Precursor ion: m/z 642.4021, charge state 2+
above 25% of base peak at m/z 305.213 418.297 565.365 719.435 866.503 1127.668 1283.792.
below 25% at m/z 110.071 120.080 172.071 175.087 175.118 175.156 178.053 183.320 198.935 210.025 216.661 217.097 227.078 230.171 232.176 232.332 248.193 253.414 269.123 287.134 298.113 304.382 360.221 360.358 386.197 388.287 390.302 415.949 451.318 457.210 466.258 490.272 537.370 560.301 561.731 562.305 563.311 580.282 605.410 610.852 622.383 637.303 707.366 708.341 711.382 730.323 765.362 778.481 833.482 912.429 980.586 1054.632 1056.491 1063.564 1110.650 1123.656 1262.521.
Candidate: [+304.2071]-LFGPGGK[+304.2071] (prob. 0.85)
PTMs: a TMTpro tag on the N-terminus and a TMTpro tag on K7; Calculated mass: 1282.7895 Da; Mass error: +0.2 ppm; Intensity explained: 54%; Backbone bonds with an ion: 5 of 6; Order not shown by the fragments: none
Fragment assignments: b4+ at 719.435; b1+ at 418.297; p+ at 1283.792; b2+ at 565.365; tag ion at 305.213; y6+ at 866.503; a1+ at 390.302; y1+ at 451.318; a2+ at 537.370; immonium F at 120.080; b6+ at 833.482; b3+ at 622.383; y5++ at 360.221; int GPGG at 269.123

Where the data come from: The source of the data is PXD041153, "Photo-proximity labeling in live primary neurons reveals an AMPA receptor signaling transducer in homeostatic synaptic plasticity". Photo-proximity labeling with antibody-conjugated flavin photocatalysts was used in live primary rat neurons to biotinylate and recover proteins near the GluA1 subunit of AMPA receptors. Enriched proteins were quantified by TMT multiplexed proteomics to find interactors, leading to a calcium sensor involved in homeostatic plasticity. Experimental condition: organism: Rattus norvegicus; material: primary neurons. The proteins underwent trypsin digestion. Recorded on Orbitrap Exploris 480. Processing: isotope clusters collapsed and converted to charge 1; other peaks left as measured.